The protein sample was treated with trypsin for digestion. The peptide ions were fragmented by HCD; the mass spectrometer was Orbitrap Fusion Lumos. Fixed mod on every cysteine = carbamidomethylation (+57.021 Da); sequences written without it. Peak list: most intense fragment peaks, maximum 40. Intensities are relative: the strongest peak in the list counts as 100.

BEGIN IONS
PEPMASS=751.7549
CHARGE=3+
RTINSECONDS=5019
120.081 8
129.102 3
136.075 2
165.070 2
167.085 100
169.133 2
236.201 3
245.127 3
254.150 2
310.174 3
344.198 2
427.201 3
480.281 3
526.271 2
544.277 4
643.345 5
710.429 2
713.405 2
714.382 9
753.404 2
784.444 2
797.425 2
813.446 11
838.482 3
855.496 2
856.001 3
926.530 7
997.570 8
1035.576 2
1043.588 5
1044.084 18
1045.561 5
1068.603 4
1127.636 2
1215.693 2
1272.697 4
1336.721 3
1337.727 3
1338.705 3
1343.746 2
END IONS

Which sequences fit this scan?
1) EAPFVPVGIAGFAAIVAYGLYK (probable)

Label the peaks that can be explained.
120.081 imm(F) | 129.102 y1-H2O | 136.075 imm(Y) | 254.150 int PVG | 310.174 y2 | 344.198 int PFV | 427.201 b4-H2O | 480.281 y4 | 526.271 b5-H2O | 544.277 b5 | 643.345 y5 | 714.382 y6 | 797.425 b8 | 813.446 y7 | 855.496 y17(2+) | 856.001 y17(2+) M+1 | 926.530 y8 | 997.570 y9 | 1068.603 y10 | 1215.693 y11 | 1272.697 y12 | 1343.746 y13

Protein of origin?
HIG1 domain family member 1A, mitochondrial (HIGD1A, Q9Y241), residues 26 to 47.

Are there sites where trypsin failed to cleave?
None.